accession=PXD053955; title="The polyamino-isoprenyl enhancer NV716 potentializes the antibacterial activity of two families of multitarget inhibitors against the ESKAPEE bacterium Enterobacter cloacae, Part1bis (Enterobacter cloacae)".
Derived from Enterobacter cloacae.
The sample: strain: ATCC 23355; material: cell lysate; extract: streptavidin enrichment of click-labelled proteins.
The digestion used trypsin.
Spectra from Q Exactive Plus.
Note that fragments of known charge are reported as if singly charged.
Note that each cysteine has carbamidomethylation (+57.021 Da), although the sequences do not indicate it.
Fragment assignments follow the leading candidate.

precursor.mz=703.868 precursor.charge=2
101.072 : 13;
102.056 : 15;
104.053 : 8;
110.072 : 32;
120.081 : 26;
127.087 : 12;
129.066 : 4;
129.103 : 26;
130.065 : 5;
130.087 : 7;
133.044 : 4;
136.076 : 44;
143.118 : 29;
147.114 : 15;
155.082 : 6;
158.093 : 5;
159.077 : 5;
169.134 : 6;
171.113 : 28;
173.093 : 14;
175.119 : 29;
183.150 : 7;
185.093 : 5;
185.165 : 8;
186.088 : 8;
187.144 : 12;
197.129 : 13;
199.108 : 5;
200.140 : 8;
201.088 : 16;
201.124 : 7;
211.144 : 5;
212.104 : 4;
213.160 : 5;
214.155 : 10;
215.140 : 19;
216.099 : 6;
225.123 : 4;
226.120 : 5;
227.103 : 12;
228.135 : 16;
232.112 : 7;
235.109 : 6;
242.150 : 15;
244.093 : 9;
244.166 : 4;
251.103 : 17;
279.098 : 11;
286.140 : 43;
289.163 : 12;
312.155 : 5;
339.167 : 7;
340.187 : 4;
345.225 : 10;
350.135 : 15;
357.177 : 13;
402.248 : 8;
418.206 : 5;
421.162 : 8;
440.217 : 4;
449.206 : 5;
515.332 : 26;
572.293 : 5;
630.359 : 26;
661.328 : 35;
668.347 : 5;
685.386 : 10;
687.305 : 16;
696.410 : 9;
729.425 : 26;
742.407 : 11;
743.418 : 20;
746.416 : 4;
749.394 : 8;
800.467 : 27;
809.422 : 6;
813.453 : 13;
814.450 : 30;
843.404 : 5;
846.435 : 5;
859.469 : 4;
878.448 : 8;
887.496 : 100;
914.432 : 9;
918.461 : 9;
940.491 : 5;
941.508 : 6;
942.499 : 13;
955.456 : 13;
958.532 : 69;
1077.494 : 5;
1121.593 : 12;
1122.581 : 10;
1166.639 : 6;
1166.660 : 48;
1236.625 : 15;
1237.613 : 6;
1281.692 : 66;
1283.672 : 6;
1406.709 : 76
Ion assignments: 887.496 [y8] | 958.532 [y9] | 136.076 [immonium Y] | 286.140 [b3] | 143.118 [a2] | 175.119 [y1] | 171.113 [b2] | 800.467 [y7] | 630.359 [y5] | 515.332 [y4] | 729.425 [y6] | 350.135 [internal ADY] | 1236.625 [y11] | 1121.593 [y10] | 289.163 [y2] | 402.248 [y3] | 941.508 [y9-NH3] | 158.093 [y1-NH3] | 449.206 [b4]
Candidate: VADYASAVDLINR (0.99)
Modifications: none; Theoretical neutral mass: 1405.7201 Da; Intensity explained: 35%; Bonds covered: 11 of 12; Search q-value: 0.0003; Observed mass: 1405.721 Da